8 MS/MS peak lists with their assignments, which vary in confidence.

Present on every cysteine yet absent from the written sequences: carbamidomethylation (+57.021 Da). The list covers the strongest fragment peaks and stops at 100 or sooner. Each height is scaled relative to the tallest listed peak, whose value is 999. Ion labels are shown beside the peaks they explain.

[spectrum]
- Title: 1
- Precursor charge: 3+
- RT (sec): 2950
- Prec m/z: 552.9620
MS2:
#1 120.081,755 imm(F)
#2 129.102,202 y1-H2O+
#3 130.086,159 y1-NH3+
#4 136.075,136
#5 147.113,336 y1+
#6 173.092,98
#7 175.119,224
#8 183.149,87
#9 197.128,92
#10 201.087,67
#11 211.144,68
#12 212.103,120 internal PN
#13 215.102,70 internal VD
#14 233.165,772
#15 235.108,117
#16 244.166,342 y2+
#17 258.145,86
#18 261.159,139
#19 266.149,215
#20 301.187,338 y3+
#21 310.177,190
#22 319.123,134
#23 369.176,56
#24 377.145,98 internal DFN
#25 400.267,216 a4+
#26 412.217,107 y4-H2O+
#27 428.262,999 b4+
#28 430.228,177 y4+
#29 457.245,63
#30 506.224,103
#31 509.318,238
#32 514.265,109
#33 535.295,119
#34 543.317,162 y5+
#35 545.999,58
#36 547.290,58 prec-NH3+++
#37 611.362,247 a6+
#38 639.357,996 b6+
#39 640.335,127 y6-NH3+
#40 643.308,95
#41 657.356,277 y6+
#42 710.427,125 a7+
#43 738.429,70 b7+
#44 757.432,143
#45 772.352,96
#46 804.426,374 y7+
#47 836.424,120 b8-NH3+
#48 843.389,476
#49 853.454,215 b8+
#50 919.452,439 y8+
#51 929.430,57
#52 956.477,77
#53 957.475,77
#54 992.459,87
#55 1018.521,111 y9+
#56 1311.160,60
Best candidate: RISAPNVDFNLEGPK
Confidence in the match: high, 99%
Elemental formula: C73H117N21O23 | Source protein: Neuroblast differentiation-associated protein AHNAK (AHNAK, Q09666) | Location: 5446-5460

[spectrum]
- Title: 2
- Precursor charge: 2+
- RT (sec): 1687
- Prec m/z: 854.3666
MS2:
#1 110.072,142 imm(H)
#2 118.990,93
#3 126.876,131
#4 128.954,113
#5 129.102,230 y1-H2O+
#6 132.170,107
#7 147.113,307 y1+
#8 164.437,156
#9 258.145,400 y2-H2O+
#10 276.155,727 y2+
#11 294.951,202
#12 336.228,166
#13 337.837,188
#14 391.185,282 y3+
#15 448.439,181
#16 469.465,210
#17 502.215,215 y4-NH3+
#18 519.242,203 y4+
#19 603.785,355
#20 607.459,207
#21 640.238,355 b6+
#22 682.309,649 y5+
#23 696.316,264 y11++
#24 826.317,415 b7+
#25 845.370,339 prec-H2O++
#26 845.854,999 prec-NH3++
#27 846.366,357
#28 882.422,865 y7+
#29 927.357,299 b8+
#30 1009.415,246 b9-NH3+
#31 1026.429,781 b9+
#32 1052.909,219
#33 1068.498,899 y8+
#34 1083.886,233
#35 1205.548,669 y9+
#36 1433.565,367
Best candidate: SNDGEHWTVYQDEK
Confidence in the match: high, 99%
Elemental formula: C73H102N20O28 | Source protein: EGF-like repeat and discoidin I-like domain-containing protein 3 (EDIL3, O43854) | Location: 413-426

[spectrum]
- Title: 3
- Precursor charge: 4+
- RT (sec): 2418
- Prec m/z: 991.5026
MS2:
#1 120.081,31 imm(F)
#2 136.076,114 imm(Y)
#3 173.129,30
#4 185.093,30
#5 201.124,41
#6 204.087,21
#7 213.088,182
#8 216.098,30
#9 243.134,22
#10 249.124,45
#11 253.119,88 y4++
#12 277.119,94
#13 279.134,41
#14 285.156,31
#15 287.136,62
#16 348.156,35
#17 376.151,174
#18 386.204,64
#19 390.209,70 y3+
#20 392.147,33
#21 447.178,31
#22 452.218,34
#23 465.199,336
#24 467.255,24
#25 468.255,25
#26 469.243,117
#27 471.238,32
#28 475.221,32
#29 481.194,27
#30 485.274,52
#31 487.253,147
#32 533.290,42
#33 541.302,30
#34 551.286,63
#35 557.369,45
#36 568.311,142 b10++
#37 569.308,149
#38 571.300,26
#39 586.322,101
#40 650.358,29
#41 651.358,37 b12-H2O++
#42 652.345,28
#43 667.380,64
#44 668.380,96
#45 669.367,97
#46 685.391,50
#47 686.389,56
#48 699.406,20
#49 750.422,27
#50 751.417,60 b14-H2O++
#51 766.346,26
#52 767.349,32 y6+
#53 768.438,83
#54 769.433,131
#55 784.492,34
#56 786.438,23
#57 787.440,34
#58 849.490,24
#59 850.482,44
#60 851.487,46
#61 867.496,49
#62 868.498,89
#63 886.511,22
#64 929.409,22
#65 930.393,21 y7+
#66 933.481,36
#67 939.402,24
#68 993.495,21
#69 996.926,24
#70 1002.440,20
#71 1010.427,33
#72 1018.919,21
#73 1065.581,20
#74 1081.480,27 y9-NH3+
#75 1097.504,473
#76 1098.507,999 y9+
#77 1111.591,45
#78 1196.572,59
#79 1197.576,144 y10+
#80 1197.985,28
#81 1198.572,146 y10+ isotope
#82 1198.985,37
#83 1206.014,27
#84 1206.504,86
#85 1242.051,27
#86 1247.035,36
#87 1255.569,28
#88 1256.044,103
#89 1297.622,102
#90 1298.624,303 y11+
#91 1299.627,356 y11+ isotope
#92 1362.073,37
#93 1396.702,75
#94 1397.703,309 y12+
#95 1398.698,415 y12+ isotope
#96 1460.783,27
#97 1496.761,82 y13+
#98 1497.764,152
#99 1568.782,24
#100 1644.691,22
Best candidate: SSMVLTKMKEIAEAYLGKTVTNAVVTVPAYFN[+0.9840]DSQR
Confidence in the match: low, 50%
Other possibilities: SSMVLTKMKEIAEAYLGKTVTNAVVTVPAYFNDSQ[+0.9840]R (very low, 5%)

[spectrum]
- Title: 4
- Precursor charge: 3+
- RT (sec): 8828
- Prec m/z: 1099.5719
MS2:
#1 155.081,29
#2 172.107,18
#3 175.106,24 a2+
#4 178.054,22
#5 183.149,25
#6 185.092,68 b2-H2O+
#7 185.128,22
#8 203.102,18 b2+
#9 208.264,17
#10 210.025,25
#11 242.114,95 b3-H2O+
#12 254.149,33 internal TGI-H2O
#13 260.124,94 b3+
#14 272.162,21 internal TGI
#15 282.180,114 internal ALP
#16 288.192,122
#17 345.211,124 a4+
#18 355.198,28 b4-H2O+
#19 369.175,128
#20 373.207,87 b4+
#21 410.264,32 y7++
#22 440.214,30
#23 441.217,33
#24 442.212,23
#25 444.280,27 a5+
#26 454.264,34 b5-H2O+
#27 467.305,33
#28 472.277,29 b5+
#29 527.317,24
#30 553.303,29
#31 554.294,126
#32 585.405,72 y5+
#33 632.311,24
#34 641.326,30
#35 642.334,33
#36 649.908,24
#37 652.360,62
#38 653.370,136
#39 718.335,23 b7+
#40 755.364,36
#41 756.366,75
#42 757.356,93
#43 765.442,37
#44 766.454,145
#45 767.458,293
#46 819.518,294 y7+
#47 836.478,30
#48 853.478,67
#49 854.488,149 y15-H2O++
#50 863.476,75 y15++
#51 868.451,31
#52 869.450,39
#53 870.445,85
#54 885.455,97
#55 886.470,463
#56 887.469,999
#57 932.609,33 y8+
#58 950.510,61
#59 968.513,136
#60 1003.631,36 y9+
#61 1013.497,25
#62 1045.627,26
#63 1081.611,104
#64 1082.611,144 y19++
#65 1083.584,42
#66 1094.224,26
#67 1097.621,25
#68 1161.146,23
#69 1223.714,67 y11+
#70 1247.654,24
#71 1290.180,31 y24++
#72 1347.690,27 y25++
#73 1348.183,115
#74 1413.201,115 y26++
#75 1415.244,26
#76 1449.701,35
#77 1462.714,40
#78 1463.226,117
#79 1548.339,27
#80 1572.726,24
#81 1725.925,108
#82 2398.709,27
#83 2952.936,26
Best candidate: TTGIVMDSGDGVTHTVPIYEGYALPHAILRL
Confidence in the match: fairly high, 90%
Elemental formula: C148H234N38O45S

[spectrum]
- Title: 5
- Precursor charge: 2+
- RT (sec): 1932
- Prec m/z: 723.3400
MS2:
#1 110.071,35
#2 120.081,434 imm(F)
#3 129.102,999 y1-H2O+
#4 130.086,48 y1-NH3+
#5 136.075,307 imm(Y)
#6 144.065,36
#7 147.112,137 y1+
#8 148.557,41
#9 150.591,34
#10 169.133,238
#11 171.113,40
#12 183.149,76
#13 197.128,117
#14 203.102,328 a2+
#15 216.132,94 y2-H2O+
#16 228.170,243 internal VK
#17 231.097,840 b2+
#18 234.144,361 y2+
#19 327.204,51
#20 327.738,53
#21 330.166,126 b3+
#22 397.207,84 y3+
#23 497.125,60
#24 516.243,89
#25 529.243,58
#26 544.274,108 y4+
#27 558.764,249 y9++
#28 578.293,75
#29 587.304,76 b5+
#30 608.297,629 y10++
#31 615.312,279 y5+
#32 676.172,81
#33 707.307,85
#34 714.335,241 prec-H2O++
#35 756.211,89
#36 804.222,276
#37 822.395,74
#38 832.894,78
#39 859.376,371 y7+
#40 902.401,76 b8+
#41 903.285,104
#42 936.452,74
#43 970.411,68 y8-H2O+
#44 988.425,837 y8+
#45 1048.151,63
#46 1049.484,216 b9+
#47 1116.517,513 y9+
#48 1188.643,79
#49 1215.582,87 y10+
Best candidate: TEVKEEDAFYSK
Confidence in the match: high, 99%
Elemental formula: C64H96N14O24 | Source protein: Nuclear pore complex protein Nup50 (NUP50, Q9UKX7) | Location: 350-361

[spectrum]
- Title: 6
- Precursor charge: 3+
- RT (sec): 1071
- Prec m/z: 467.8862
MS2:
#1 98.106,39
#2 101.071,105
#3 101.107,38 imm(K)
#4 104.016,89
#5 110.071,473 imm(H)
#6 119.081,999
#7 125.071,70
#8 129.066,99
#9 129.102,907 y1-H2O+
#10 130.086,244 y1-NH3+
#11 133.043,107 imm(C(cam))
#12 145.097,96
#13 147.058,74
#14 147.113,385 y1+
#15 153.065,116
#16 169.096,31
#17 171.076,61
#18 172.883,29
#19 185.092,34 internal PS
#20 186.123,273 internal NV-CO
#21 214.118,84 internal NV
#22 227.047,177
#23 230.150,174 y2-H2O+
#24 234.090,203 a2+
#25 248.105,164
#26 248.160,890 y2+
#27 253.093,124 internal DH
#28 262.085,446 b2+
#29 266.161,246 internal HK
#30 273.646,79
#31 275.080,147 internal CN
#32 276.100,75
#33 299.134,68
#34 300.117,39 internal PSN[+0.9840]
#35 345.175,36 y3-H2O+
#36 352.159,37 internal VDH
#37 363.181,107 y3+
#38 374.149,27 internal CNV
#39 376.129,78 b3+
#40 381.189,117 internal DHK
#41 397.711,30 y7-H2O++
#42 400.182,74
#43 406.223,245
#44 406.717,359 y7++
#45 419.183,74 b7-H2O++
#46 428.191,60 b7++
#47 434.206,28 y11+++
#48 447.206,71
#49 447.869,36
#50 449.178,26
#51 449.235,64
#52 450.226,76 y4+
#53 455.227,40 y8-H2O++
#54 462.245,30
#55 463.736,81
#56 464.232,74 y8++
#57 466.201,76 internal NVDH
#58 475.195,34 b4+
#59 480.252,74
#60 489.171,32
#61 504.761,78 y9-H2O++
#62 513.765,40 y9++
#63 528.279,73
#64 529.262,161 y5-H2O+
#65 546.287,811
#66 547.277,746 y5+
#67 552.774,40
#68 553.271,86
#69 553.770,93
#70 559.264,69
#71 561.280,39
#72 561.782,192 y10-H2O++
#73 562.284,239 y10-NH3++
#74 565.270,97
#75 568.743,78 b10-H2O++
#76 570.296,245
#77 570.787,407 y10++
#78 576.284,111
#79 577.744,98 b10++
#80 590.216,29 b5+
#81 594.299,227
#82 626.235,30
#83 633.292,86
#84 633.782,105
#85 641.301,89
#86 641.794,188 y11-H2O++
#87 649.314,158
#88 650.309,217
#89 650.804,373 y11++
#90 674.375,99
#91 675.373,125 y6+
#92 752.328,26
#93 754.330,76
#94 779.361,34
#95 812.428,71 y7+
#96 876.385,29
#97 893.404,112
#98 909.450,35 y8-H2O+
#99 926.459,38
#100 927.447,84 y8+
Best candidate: TCNVDHKPSN[+0.9840]TK
Confidence in the match: high, 99%
Elemental formula: C56H92N18O22S

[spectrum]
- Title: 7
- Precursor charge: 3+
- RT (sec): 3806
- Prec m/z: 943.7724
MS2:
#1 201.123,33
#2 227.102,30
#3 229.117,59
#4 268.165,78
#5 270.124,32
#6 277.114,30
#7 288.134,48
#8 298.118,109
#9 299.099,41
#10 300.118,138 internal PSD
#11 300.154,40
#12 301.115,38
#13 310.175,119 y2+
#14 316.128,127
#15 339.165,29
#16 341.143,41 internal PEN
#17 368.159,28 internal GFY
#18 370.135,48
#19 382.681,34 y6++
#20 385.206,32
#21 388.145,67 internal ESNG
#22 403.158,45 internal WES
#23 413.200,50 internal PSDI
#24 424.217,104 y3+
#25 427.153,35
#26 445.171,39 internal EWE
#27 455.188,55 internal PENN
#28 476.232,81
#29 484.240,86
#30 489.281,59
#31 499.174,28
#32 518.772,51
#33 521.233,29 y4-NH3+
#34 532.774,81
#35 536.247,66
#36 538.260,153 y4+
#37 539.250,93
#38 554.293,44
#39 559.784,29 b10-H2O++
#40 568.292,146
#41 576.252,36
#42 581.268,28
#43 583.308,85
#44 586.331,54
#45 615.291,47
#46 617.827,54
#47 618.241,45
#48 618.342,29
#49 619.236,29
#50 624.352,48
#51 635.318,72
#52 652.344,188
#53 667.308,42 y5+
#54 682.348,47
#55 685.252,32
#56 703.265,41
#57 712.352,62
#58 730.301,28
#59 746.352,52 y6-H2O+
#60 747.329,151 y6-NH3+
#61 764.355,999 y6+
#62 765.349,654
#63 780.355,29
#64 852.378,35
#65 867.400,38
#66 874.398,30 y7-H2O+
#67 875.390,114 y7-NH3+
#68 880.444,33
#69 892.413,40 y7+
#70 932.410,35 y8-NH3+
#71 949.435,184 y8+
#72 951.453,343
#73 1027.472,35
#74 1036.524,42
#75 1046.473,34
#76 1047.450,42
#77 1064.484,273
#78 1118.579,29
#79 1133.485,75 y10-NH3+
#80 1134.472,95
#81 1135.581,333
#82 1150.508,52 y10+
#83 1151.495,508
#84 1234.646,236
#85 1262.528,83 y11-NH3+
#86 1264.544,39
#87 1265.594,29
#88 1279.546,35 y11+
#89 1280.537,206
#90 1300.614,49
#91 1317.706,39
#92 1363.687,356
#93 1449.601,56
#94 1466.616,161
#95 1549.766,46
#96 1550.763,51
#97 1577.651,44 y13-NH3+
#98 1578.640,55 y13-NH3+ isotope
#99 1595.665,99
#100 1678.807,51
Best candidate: [+42.0106]-VKGFYPSDISVEWESNGQPENNYK
Confidence in the match: fairly high, 90%
Elemental formula: C127H181N31O43 | Source protein: Immunoglobulin heavy constant gamma 2 (IGHG2, P01859) | Location: 248-271

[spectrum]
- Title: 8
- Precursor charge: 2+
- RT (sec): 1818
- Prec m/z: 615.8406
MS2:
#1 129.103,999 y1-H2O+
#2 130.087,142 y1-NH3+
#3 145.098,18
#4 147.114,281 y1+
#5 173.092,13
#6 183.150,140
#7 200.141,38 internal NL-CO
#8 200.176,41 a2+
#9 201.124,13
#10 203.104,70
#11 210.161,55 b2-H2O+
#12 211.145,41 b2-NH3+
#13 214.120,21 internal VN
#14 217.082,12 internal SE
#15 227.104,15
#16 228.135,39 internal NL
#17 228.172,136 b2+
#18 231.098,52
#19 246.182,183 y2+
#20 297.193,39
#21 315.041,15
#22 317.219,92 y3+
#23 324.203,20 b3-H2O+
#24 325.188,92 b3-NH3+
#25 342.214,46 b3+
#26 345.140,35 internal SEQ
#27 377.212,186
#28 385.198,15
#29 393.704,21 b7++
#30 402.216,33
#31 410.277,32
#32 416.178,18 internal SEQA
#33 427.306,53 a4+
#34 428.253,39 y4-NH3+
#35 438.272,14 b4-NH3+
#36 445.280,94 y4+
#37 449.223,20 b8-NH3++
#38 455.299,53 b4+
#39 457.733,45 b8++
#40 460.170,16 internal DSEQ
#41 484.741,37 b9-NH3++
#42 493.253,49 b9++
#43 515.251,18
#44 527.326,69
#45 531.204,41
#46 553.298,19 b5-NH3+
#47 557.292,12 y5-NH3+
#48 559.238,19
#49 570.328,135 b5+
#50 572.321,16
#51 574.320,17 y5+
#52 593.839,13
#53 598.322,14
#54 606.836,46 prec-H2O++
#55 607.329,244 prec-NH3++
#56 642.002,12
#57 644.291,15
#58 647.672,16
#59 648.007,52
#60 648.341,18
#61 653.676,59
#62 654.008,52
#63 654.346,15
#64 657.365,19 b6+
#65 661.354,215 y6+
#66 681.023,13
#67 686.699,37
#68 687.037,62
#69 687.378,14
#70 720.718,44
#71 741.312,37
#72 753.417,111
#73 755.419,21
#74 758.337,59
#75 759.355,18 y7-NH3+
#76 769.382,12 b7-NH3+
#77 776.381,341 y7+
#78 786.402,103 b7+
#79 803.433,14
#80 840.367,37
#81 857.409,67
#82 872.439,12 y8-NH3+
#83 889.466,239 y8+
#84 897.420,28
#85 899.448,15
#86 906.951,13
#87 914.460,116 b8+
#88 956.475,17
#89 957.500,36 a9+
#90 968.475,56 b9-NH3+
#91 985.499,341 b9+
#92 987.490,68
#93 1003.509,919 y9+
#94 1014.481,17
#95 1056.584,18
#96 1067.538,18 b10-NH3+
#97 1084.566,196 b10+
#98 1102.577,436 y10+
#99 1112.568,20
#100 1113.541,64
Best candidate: KVNLDSEQAVK
Confidence in the match: high, 99%
Elemental formula: C52H91N15O19 | Source protein: DNA polymerase delta subunit 3 (POLD3, Q15054) | Location: 248-258

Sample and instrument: The sample was obtained from Homo sapiens. For these spectra the fragmentation method was HCD.